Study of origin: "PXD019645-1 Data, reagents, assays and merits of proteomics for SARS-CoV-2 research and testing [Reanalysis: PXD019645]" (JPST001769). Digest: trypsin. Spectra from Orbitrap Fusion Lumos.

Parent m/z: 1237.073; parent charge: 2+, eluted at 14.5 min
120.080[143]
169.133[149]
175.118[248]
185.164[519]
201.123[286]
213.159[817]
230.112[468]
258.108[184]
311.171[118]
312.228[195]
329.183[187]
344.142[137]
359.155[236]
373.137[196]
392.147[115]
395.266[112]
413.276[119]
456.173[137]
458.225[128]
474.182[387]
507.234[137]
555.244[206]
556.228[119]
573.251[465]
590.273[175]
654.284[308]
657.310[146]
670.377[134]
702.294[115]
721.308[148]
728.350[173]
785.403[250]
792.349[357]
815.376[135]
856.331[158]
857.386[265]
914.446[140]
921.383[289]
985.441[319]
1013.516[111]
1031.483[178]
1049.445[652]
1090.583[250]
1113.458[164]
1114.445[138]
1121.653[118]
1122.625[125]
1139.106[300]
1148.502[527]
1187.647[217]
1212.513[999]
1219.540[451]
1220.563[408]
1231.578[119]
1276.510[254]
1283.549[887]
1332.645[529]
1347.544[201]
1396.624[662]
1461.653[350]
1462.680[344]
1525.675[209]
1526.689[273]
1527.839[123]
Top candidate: LVVTQEDVELAYQEAM[Oxidation]MNM[Oxidation]AR [0.50] / LVVTQEDVELAYQEAMM[Oxidation]NM[Oxidation]AR [0.45]
Measured neutral mass: 2472.131 Da
Peak assignments (best match): 1212.513 = y10-64, 1283.549 = y11-64, 213.159 = b2, 1396.624 = y12-64, 1049.445 = y9-64, 185.164 = a2, 792.349 = y7-64, 1526.689 = y13-64 isotope, 1276.510 = y10, 785.403 = b7, 175.118 = y1, 1525.675 = y13-64, 1347.544 = y11, 312.228 = b3, 1113.458 = y9, 721.308 = y6-64, 507.234 = y4, 670.377 = b6, 413.276 = b4, 395.266 = b4-18, 1013.516 = b9